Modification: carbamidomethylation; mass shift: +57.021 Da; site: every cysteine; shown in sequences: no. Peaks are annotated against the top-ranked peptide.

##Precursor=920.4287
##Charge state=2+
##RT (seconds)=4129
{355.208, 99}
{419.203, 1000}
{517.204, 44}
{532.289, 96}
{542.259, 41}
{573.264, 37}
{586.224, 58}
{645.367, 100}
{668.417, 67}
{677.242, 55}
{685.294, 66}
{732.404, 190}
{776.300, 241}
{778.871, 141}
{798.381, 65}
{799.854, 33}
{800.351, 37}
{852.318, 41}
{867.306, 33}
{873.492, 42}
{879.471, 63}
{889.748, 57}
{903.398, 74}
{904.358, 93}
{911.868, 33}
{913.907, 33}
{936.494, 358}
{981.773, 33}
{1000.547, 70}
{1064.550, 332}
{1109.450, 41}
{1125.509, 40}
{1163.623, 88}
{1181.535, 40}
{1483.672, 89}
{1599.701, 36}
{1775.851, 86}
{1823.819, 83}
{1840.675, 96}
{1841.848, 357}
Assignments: 419.203 y3, 532.289 y4, 645.367 y5, 732.404 y6, 879.471 y7, 936.494 y8, 1064.550 y9, 1163.623 y10, 1483.672 y12, 799.854 y13 2+, 517.204 b4, 677.242 b5, 776.300 b6, 904.358 b7, 355.208 y3-CH4SO, 1000.547 y9-CH4SO, 800.351 y13 2+ isotope
Leading candidate: LQDCCVQGFSLIPM[Oxidation]R, 99%
Modifications: oxidation on M14 | Molecular formula: C77H126N22O24S3 | Calculated monoisotopic mass: 1838.8477 Da | Backbone bonds with an ion: 11 of 14 | Source protein: Complement C4B (Chido/Rodgers blood group) (c4b, A0A8D0CMF4) | Location: 676-690 | Neutral mass: 1838.843 Da | Order not shown by the fragments: L1-Q2, P13-R15

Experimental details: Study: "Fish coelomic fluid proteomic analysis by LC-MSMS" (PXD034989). The proteins had been digested by trypsin. Which instrument? timsTOF Pro.